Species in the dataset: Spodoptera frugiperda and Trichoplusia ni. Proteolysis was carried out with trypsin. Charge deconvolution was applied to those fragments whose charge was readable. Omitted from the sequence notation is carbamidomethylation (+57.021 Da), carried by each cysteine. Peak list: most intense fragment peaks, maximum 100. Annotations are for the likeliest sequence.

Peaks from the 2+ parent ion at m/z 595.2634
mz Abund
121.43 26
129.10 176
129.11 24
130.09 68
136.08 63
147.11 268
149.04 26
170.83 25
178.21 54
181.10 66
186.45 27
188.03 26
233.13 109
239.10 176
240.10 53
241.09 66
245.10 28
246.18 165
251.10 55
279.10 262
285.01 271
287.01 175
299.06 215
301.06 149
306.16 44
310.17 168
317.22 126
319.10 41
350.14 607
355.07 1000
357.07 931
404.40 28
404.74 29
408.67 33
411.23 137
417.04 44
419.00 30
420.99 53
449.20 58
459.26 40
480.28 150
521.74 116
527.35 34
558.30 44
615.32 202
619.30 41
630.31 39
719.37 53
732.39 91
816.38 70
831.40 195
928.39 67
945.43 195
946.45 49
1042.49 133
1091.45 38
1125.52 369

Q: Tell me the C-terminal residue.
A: Lysine (K).

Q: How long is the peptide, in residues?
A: Peptide length = 10 residues.

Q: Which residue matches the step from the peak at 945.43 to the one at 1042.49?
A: Gap: 97.06 | Match: proline (P) | Residue mass: 97.05

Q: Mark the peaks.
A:
147.11 y1
310.17 y2
411.23 y3
558.30 y4
615.32 y5
831.40 y7
945.43 y8
1042.49 y9
521.74 y9++
245.10 b2
129.10 y1-H2O
130.09 y1-NH3
181.10 b2-CH4SO
136.08 immonium Y

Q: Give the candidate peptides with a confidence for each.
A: M[+15.9949]PNSEGFTYK [high]

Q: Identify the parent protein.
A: Reticulocalbin-3 (LOC113508566, A0A7E5X2Q6, Trichoplusia ni), residues 146 to 155.

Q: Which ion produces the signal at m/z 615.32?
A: Ion y5 is the peak at m/z 615.32: the last 5 residues (GFTYK), charge 1+.

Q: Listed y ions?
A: y1, y2, y3, y4, y5, y7, y8 and y9.

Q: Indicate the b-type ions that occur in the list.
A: b2.